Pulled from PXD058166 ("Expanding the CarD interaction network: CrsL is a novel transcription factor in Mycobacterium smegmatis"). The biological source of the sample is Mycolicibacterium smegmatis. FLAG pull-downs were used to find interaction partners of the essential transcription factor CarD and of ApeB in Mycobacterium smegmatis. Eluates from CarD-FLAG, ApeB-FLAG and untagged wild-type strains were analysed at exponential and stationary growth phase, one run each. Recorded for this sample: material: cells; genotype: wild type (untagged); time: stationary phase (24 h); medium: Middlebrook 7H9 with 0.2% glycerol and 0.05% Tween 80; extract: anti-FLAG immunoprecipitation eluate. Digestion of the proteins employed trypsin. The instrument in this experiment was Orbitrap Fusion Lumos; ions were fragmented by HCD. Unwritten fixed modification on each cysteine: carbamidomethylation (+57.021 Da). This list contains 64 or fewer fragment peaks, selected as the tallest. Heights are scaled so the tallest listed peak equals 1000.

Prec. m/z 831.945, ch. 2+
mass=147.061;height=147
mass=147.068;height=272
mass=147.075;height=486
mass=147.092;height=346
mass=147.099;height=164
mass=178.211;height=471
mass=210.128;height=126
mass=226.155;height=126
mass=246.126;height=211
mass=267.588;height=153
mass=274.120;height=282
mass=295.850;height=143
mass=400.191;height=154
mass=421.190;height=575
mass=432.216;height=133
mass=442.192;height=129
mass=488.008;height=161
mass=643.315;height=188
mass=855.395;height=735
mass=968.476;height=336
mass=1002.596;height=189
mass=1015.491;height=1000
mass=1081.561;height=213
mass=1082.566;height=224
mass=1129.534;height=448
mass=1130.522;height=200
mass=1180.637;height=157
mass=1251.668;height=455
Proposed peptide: TGPGVAVLLPDAAYYR
Est. probability: 0.90
Other candidates: none in contention
Modifications: none; Chemical formula: C77H119N19O22; Monoisotopic mass: 1661.8777 Da; Matched intensity: 28%; Bond coverage: 6 of 15
Explained peaks:
  643.315 y5
  855.395 y7
  968.476 y8
  1081.561 y9
  1180.637 y10
  1251.668 y11
  1082.566 y9 13C